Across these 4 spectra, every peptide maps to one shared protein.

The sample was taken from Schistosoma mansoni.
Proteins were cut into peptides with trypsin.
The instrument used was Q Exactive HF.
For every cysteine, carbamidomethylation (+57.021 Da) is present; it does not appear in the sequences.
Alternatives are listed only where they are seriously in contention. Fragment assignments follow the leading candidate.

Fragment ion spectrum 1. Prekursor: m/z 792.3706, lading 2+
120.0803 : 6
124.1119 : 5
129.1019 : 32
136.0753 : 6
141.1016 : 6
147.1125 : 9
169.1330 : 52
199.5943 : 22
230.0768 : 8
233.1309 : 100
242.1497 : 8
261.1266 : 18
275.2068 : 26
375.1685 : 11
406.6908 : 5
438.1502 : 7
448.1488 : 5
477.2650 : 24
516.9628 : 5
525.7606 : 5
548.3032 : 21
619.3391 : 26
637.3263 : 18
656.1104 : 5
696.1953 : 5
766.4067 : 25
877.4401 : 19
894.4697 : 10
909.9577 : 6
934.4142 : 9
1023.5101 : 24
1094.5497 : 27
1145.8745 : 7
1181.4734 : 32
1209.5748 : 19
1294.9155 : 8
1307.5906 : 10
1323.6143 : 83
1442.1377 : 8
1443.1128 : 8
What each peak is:
mz,ion
147.11,y1 +K
275.21,y2 +K
477.27,y4 +SD
548.30,y5 +A
619.34,y6 +A
766.41,y7 +F
894.47,y8 +Q
1023.51,y9 +E
1094.55,y10 +A
1209.57,y11 +D
1323.61,y12 +N
261.13,b2 +M(ox)I
375.17,b3 +N
129.10,y1-H2O
877.44,y8-NH3
233.13,a2
230.08,int. ND
120.08,imm. F
Call: M(ox)INDAEQFAASDKK
Estimated confidence: very high, 99%
Other candidates: none close

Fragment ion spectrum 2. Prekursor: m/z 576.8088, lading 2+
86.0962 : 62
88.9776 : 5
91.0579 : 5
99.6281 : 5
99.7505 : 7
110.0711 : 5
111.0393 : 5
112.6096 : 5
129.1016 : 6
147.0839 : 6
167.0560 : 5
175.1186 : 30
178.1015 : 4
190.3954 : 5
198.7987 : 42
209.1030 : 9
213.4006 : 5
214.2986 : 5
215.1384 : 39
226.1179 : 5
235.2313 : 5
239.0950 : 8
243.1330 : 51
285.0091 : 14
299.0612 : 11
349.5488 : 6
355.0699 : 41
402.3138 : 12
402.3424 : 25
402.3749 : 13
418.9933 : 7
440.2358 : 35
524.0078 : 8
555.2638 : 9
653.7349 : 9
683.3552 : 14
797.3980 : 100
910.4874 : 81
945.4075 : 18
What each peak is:
mz,ion
175.12,y1 +R
440.24,y3 +QH
555.26,y4 +D
683.36,y5 +K
797.40,y6 +N
910.49,y7 +I
243.13,b2 +IE
215.14,a2
86.10,imm. L/I
110.07,imm. H
Call: IEINKDQHR
Estimated confidence: very high, 99%
Other candidates: none close

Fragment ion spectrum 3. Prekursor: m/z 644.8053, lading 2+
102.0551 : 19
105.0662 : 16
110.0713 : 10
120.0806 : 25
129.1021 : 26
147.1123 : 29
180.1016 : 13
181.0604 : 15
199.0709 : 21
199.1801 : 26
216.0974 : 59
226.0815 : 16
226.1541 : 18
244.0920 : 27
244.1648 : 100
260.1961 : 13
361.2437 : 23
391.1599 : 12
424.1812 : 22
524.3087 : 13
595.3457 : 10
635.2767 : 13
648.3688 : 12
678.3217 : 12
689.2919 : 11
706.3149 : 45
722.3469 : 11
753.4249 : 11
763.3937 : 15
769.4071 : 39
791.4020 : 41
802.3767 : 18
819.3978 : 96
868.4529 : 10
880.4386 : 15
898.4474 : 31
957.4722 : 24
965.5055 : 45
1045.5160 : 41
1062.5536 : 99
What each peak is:
mz,ion
147.11,y1 +K
260.20,y2 +L
361.24,y3 +T
524.31,y4 +Y
595.35,y5 +A
769.41,y7 +SS
898.45,y8 +E
1045.52,y9 +F
244.09,b2 +NE
391.16,b3 +F
129.10,y1-H2O
880.44,y8-H2O
226.08,b2-H2O
216.10,a2
102.06,imm. E
120.08,imm. F
Call: NEFESSAYTLK
Estimated confidence: very high, 99%
Other candidates: none close
Probably co-isolated: LLPPDNPNALPK (2+, m/z 644.87): y2 244.16, y7 753.42, y8 868.45, y9 965.51, y10 1062.55

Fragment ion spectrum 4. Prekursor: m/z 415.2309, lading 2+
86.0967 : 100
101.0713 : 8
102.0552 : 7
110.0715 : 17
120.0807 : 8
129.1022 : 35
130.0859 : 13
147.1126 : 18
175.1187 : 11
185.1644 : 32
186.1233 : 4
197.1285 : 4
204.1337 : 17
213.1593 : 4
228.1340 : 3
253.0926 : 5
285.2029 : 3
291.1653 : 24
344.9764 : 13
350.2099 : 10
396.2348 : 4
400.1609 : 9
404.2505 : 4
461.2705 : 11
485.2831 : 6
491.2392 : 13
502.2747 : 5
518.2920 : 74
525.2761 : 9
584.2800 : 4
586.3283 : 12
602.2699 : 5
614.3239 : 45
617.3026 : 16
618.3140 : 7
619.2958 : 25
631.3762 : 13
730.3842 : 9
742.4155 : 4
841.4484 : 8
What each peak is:
mz,ion
147.11,y1 +K
502.27,y4 +HFA
617.30,y5 +D
730.38,y6 +I
213.16,b2 +VI
129.10,y1-H2O
130.09,y1-NH3
185.16,a2
400.16,int. DHF
86.10,imm. L/I
110.07,imm. H
120.08,imm. F
Call: VIDHFAK
Estimated confidence: high, 95%
Other candidates: none close
Probably co-isolated: RKEAEIGGLSGK (3+, m/z 415.57): y2 204.13, b2 285.20, y3 291.17, y4 404.25, y5 461.27, b4 485.28, y6 518.29, b5 614.32, y7 631.38, b8 841.45

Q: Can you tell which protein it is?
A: Putative heat shock protein 70 (Hsp70) (G4V910).

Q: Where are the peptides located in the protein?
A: VIDHFAK (258-264), IEINKDQHR (519-527), MINDAEQFAASDKK (536-549), NEFESSAYTLK (558-568).

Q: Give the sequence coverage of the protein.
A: Of the 648 residues in the protein, the peptides cover 41, or 6%.